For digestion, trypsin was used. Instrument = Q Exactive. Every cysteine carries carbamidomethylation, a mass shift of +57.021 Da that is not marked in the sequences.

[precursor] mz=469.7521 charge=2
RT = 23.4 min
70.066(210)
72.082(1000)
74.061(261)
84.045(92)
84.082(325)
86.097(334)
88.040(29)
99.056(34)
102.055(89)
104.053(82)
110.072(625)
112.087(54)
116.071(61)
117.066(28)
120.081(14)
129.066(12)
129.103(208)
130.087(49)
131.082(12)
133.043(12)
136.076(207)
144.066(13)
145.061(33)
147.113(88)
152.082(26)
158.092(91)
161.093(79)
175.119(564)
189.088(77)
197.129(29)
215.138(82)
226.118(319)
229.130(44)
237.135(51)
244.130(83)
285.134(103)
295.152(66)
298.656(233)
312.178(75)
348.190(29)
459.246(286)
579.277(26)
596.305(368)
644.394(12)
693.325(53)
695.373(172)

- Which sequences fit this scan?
  GSVVHFHR 0.99

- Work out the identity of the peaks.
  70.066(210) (n/a)
72.082(1000) (immonium V)
74.061(261) (n/a)
84.045(92) (n/a)
84.082(325) (n/a)
86.097(334) (n/a)
88.040(29) (n/a)
99.056(34) (n/a)
102.055(89) (n/a)
104.053(82) (n/a)
110.072(625) (immonium H)
112.087(54) (immonium R-NH3)
116.071(61) (n/a)
117.066(28) (a2)
120.081(14) (immonium F)
129.066(12) (n/a)
129.103(208) (n/a)
130.087(49) (n/a)
131.082(12) (n/a)
133.043(12) (n/a)
136.076(207) (n/a)
144.066(13) (n/a)
145.061(33) (b2)
147.113(88) (n/a)
152.082(26) (n/a)
158.092(91) (y1-NH3)
161.093(79) (n/a)
175.119(564) (y1)
189.088(77) (n/a)
197.129(29) (n/a)
215.138(82) (n/a)
226.118(319) (b3-H2O)
229.130(44) (n/a)
237.135(51) (internal VH)
244.130(83) (b3)
285.134(103) (internal HF)
295.152(66) (y2-NH3)
298.656(233) (y4++)
312.178(75) (y2)
348.190(29) (y5++)
459.246(286) (y3)
579.277(26) (y4-NH3)
596.305(368) (y4)
644.394(12) (n/a)
693.325(53) (n/a)
695.373(172) (y5)

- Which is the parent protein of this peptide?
  Ephrin type-B receptor (At5g11700, F4JXY6), residues 582 to 589; the same sequence is also encoded elsewhere (other genes: 2).

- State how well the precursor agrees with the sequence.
  The error is +1.5 ppm, given a calculated m/z of 469.7514.

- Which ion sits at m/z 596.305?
  The signal at m/z 596.305 is annotated y4: the last 4 residues (HFHR), charge 1+.

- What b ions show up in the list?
  b2 and b3.